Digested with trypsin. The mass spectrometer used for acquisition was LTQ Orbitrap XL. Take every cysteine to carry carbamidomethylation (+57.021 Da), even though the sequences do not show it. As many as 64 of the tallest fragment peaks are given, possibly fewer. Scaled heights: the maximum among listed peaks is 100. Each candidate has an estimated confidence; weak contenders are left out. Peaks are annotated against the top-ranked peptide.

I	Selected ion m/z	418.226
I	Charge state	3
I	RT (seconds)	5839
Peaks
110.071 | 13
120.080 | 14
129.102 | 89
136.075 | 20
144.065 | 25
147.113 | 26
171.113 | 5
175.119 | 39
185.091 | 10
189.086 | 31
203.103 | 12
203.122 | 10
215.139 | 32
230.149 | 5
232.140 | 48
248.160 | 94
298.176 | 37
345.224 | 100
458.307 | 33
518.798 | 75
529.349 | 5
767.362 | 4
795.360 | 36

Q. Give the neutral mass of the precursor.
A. Neutral mass = 3 × (m/z − 1.00728) = 1251.656 Da.

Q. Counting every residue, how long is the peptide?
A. 11 residues in total.

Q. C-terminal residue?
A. It is arginine (R).

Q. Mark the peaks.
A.
136.075	Y immonium
171.113	internal IG
175.119	y1
185.091	internal TT-H2O
189.086	a2
203.103	internal TT
232.140	y2
345.224	y3
458.307	y4
518.798	y9^2
529.349	y5
767.362	a7
795.360	b7

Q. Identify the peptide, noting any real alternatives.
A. DTTRYSALIGR, 0.99

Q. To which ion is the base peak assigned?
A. The ion y3 accounts for m/z 345.224: the last 3 residues (IGR), charge 1+.

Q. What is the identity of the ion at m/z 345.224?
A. The signal at m/z 345.224 corresponds to y3, namely the last 3 residues (IGR), charge 1+.

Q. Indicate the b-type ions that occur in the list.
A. b7.